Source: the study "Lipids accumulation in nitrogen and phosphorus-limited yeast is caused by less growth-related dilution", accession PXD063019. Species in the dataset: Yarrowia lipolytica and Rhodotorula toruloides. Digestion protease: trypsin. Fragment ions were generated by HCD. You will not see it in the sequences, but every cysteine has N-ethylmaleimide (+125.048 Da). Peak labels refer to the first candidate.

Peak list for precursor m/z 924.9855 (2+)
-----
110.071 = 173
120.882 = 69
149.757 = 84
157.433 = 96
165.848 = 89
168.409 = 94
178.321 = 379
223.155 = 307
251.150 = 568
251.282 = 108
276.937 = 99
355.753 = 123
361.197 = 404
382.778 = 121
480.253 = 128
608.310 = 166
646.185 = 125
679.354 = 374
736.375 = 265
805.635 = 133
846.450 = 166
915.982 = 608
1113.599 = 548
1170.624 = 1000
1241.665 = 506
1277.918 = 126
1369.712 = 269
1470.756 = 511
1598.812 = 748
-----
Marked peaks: immonium H 110.071 | a2 223.155 | b2 251.150 | b3-H2O 361.197 | b4 480.253 | b5 608.310 | b6 679.354 | b7 736.375 | y10 846.450 | prec-H2O++ 915.982 | y13 1113.599 | y14 1170.624 | y15 1241.665 | y16 1369.712 | y17 1470.756 | y18 1598.812
Best candidate: HLQTQAGPVATAASGGVGAR, strong, 90%
Monoisotopic mass: 1847.9602 Da
Mass error: -2.0 ppm
Intensity explained: 80%
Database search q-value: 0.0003
Order not fixed by the main ion series: H1-L2, P8-A10, T11-R20